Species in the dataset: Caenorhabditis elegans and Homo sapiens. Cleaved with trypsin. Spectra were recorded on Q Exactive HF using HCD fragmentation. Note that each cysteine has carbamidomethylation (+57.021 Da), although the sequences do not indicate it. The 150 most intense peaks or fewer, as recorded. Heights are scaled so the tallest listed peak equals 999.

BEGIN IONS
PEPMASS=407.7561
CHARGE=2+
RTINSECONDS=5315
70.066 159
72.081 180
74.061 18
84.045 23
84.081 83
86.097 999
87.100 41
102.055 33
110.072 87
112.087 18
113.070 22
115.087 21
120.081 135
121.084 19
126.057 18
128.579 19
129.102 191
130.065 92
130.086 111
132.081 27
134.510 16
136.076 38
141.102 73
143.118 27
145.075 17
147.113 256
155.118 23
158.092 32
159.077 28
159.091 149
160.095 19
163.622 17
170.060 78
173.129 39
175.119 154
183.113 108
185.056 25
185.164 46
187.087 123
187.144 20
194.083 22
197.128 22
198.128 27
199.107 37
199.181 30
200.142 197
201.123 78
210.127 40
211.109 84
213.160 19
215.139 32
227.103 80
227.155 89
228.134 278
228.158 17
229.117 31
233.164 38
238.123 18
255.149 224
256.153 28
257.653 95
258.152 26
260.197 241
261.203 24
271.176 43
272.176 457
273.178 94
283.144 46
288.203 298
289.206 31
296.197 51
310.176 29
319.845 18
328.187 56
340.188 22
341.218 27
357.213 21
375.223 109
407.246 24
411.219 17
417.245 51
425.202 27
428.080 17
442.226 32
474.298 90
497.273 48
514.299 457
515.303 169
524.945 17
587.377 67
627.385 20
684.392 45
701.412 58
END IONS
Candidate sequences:
1. LNIVDLK, 99%
Theoretical neutral mass: 813.4960 Da
Intensity explained: 39%
Species: Caenorhabditis elegans
Peaks accounted for: 86.097 [immonium L/I]; 228.134 [b2+]; 147.113 [y1+]; 260.197 [y2+]; 200.142 [a2+]; 129.102 [y1-H2O+]; 72.081 [immonium V]; 130.086 [y1-NH3+]; 375.223 [y3+]; 211.109 [b2-NH3+]; 84.081 [immonium K-NH3]; 587.377 [y5+]; 701.412 [y6+]; 328.187 [int. IVD]; 684.392 [y6-NH3+]; 87.100 [immonium L/I 13C]; 341.218 [b3+]; 261.203 [y2+ 13C]; 357.213 [y3-H2O+]